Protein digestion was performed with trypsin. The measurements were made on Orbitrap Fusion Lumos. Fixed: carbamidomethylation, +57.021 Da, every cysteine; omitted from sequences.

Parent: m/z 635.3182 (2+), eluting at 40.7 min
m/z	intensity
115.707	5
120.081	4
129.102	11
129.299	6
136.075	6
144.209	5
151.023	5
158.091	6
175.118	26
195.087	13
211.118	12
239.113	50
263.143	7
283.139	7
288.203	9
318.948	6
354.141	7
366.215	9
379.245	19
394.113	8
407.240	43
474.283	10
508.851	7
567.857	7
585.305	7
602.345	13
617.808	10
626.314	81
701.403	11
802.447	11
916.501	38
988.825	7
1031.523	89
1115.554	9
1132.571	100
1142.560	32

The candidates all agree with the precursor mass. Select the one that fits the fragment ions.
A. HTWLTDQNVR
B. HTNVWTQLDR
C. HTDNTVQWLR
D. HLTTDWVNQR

Choice C (HTDNTVQWLR). b and y ion matches: 4 for A, 4 for B, 11 for C and 2 for D.

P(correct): 0.99
Marked peaks:
y1-NH3: 158.091
y1: 175.118
a2: 211.118
b2: 239.113
y2: 288.203
b3: 354.141
y3: 474.283
y4-NH3: 585.305
y4: 602.345
parent-H2O^2+: 626.314
y5: 701.403
y6: 802.447
y7: 916.501
y8: 1031.523
y9-NH3: 1115.554
y9: 1132.571